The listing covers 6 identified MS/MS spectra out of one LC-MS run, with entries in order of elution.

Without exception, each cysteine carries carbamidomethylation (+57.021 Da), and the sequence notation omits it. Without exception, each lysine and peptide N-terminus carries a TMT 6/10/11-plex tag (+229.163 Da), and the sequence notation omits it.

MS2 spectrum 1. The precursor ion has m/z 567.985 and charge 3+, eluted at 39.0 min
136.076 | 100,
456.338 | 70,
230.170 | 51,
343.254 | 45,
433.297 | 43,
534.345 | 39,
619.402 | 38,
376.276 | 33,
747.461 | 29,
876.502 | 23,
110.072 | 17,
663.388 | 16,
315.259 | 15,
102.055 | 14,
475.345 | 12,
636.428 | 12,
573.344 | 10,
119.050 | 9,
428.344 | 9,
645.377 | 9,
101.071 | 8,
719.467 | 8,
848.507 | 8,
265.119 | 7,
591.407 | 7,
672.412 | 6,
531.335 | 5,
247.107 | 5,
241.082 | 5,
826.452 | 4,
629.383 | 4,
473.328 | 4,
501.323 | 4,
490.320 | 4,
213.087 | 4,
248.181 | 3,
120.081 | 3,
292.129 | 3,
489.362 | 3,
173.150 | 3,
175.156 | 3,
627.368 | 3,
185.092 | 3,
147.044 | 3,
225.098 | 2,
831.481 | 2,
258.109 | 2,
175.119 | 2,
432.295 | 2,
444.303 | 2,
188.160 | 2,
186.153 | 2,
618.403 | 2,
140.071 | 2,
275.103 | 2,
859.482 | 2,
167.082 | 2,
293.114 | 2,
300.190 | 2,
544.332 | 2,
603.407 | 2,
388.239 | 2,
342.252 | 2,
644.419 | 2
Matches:
  LIYQEYETGK (very strong)
Share of listed intensity explained: 79%; Bond coverage: 9 of 9; Precursor neutral mass: 1700.933 Da
Interpreted peaks:
101.071  immonium Q
102.055  immonium E
136.076  immonium Y
230.170  whole tag
258.109  int QE
265.119  int EY-CO
275.103  int EY-H2O
292.129  int YQ
293.114  int EY
315.259  a1+
343.254  b1+
376.276  y1+
428.344  a2+
433.297  y2+
456.338  b2+
534.345  y3+
591.407  a3+
619.402  b3+
645.377  y4-H2O+
663.388  y4+
719.467  a4+
747.461  b4+
826.452  y5+
848.507  a5+
859.482  b5-NH3+
876.502  b5+

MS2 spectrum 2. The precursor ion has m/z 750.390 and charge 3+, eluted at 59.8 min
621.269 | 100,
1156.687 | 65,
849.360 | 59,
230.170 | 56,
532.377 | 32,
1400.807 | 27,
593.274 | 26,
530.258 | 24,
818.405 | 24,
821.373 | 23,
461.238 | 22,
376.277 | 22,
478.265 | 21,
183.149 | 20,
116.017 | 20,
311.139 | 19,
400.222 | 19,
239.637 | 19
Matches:
  ACCPMPFPIIADDKR (strong)
Share of listed intensity explained: 65%; Bond coverage: 5 of 14; Precursor neutral mass: 2248.148 Da
Interpreted peaks:
230.170  whole tag
461.238  b2+
532.377  y2+
593.274  a3+
621.269  b3+
849.360  b5+
1156.687  y8+
1400.807  y10+

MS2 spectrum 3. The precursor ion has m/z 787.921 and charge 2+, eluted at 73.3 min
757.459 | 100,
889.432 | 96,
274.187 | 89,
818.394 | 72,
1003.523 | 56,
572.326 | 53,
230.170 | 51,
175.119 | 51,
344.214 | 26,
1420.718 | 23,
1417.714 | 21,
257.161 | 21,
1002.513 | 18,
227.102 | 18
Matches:
  NLDMDAIVAEVR (very strong)
Share of listed intensity explained: 91%; Bond coverage: 7 of 11; Precursor neutral mass: 1573.827 Da
Interpreted peaks:
175.119  y1+
230.170  whole tag
257.161  y2-NH3+
274.187  y2+
344.214  b1+
572.326  b3+
757.459  y7+
818.394  b5+
889.432  b6+
1002.513  b7+
1003.523  y9+

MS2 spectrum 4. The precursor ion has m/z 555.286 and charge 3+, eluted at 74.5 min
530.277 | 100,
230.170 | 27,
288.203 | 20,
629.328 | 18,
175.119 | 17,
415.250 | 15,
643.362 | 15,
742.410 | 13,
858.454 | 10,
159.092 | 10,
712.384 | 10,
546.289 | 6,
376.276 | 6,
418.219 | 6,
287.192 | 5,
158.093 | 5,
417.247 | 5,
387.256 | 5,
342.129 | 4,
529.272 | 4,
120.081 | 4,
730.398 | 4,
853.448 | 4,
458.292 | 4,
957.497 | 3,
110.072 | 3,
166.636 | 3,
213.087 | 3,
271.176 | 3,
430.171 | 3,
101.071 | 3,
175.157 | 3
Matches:
  GQDLSQIM[Oxidation]EEIR (very strong)
Share of listed intensity explained: 83%; Bond coverage: 10 of 11; Precursor neutral mass: 1662.836 Da
Interpreted peaks:
101.071  immonium Q
158.093  y1-NH3+
175.119  y1+
230.170  whole tag
271.176  y2-NH3+
287.192  b1+
288.203  y2+
387.256  a2+
415.250  b2+
417.247  y3+
530.277  b3+
546.289  y4+
629.328  y5-CH4SO+
643.362  b4+
712.384  b5-H2O+
730.398  b5+
742.410  y6-CH4SO+
858.454  b6+
957.497  y8-CH4SO+

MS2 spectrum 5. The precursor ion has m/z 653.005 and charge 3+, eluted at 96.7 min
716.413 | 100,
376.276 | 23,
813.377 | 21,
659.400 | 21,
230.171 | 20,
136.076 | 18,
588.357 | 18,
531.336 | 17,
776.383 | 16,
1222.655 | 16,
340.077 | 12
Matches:
  TSIGQITVDMVYGGMR (strong)
Share of listed intensity explained: 69%; Bond coverage: 4 of 15; Precursor neutral mass: 1955.993 Da
Interpreted peaks:
136.076  immonium Y
230.171  whole tag
531.336  b3+
588.357  b4+
716.413  b5+
813.377  y7+

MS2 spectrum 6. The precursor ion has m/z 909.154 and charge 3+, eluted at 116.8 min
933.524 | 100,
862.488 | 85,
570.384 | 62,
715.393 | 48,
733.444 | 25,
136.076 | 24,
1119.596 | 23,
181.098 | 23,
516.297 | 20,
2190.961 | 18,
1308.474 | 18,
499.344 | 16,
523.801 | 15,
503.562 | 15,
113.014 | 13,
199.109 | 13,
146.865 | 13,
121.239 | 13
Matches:
  LGVAYEAPTVATGFGAYLAQPLMR (strong)
Share of listed intensity explained: 81%; Bond coverage: 8 of 23; Precursor neutral mass: 2724.440 Da
Interpreted peaks:
136.076  immonium Y
181.098  int PT-H2O
199.109  int PT
499.344  b3+
516.297  y4+
570.384  b4+
715.393  y6+
733.444  b5+
862.488  b6+
933.524  b7+
1119.596  y10+

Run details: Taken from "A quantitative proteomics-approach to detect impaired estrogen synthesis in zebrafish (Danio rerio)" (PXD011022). Biological source: Danio rerio. Experimental condition: material: testis; time: 21 days exposure. enzyme=trypsin. The data come from Q Exactive.